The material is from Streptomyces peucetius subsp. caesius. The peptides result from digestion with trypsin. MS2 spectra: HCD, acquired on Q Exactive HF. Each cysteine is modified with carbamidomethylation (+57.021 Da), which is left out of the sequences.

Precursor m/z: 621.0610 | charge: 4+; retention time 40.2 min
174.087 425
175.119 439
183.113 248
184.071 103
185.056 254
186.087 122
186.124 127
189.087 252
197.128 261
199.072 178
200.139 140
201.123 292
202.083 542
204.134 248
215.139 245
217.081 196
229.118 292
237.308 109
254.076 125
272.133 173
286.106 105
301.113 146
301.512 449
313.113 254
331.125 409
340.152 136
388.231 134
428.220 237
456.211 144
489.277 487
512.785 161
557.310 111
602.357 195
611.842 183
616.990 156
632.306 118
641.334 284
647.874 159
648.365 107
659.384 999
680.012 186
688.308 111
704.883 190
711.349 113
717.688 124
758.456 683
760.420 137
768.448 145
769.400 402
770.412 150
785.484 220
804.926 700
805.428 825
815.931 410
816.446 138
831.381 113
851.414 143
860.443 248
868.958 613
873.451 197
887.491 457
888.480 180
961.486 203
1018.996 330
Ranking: {"NSELDGQQAEDRLHEVGITVNR at M+1": "90%"}
Mods: none; Chemical formula: C101H166N34O39; Bonds covered: 16 of 21; Neutral mass: 2480.215 Da (M+1 peak); Stretches of unproven order: N1-S2, G6-Q7, D11-L13, V20-N21
Peak assignments:
174.087 425 a2
175.119 439 y1
183.113 248 internal TV-H2O
184.071 103 b2-H2O
185.056 254 b2-NH3
186.087 122 internal GQ
186.124 127 ?
189.087 252 internal SE-CO
197.128 261 internal IT-H2O
199.072 178 internal SE-H2O
200.139 140 ?
201.123 292 internal TV
202.083 542 b2
204.134 248 ?
215.139 245 internal IT
217.081 196 internal SE
229.118 292 internal LD
237.308 109 ?
254.076 125 ?
272.133 173 y2-NH3
286.106 105 ?
301.113 146 internal DGQ
301.512 449 ?
313.113 254 b3-H2O
331.125 409 b3
340.152 136 ?
388.231 134 y3
428.220 237 ?
456.211 144 ?
489.277 487 y4
512.785 161 y9²⁺
557.310 111 ?
602.357 195 y5
611.842 183 ?
616.990 156 ?
632.306 118 ?
641.334 284 y17³⁺
647.874 159 ?
648.365 107 ?
659.384 999 y6
680.012 186 ?
688.308 111 ?
704.883 190 y12²⁺
711.349 113 ?
717.688 124 ?
758.456 683 y7
760.420 137 ?
768.448 145 ?
769.400 402 y13²⁺
770.412 150 ?
785.484 220 ?
804.926 700 y14²⁺
805.428 825 y14²⁺+i
815.931 410 ?
816.446 138 ?
831.381 113 ?
851.414 143 ?
860.443 248 y15-NH3²⁺
868.958 613 y15²⁺
873.451 197 ?
887.491 457 y8
888.480 180 ?
961.486 203 y17²⁺
1018.996 330 y18²⁺